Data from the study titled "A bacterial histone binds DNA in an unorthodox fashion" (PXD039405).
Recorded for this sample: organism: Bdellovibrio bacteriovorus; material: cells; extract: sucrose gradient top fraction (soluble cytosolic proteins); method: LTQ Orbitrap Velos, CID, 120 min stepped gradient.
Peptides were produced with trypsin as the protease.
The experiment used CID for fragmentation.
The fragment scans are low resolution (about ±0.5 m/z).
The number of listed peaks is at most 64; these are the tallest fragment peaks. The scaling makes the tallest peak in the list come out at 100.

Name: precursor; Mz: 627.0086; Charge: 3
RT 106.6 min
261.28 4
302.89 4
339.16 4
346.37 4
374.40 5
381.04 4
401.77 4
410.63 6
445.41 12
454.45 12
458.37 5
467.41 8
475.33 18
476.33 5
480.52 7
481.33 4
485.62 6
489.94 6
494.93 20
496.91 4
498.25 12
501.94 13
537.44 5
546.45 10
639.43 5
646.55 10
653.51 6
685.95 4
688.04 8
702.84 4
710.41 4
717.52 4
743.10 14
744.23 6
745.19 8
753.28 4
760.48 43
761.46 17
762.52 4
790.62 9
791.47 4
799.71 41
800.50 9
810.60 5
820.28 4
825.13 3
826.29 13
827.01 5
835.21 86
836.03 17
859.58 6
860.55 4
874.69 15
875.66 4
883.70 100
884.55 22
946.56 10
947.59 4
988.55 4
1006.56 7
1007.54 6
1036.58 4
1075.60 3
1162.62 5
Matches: {"IPALNAHSESVWVTLNK": 0.99}
Precursor error: +2.1 ppm
Intensity explained: 61%
Backbone bonds with an ion: 14 of 16
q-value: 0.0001
Organism: Bdellovibrio bacteriovorus
Neutral mass: 1878.004 Da
Order not shown by the fragments: A6-H7, N16-K17
Assignments:
| m/z | ion |
|---|---|
| 261.28 | y2 |
| 374.40 | y3 |
| 467.41 | b9²⁺ |
| 475.33 | y4 |
| 476.33 | y4 M+1 |
| 501.94 | b10-H2O²⁺ |
| 653.51 | b12²⁺ |
| 685.95 | y12²⁺ |
| 717.52 | b7 |
| 743.10 | y13²⁺ |
| 760.48 | y6 |
| 761.46 | y6 M+1 |
| 790.62 | y14-H2O²⁺ |
| 799.71 | y14²⁺ |
| 826.29 | y15-H2O²⁺ or y15-NH3²⁺ |
| 835.21 | y15²⁺ |
| 859.58 | y7 |
| 874.69 | y16-H2O²⁺ |
| 883.70 | y16²⁺ |
| 946.56 | y8 |
| 947.59 | y8 M+1 |
| 1075.60 | y9 |
| 1162.62 | y10 |